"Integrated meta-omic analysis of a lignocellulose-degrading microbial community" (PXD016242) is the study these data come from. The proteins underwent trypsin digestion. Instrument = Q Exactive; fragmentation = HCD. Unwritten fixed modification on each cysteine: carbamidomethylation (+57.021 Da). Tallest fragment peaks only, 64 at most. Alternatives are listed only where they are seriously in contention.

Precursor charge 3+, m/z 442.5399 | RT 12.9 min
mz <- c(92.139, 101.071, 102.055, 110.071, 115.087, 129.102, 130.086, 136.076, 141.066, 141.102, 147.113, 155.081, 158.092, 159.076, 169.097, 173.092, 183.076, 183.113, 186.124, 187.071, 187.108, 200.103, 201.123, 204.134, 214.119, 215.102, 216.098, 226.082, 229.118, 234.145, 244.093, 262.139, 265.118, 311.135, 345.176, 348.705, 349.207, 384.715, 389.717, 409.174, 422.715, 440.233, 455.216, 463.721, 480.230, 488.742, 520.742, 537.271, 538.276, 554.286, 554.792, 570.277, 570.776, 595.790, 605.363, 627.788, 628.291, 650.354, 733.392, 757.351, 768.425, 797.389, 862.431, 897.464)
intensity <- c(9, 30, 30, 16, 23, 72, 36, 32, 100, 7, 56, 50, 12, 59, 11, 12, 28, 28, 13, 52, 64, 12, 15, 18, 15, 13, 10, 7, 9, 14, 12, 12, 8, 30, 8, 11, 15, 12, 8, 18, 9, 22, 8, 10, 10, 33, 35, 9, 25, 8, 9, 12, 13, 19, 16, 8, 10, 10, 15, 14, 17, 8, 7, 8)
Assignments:
* 147.113 = y1
* 262.139 = y2
* 409.174 = y3
* 537.271 = y4
* 650.354 = y5
* 797.389 = y6
* 463.721 = y7^2+
* 520.742 = y8^2+
* 570.277 = y9^2+
* 627.788 = y10^2+
* 187.071 = b2
* 129.102 = y1-H2O
* 130.086 = y1-NH3
* 345.176 = y3-CH4SO
* 733.392 = y6-CH4SO
* 862.431 = y7-CH4SO
* 488.742 = y8-CH4SO^2+
* 538.276 = y9-CH4SO^2+
* 595.790 = y10-CH4SO^2+
* 159.076 = a2
* 102.055 = imm E
* 570.776 = y9^2+ isotope
* 628.291 = y10^2+ isotope
Interpretation: ADVNEM[Oxidation]LKM[Oxidation]DK (confidence 99%)
Elemental formula: C53H92N14O21S2; Share of listed intensity explained: 42%; Protein's organism: Acetivibrio thermocellus; Precursor neutral mass: 1324.598 Da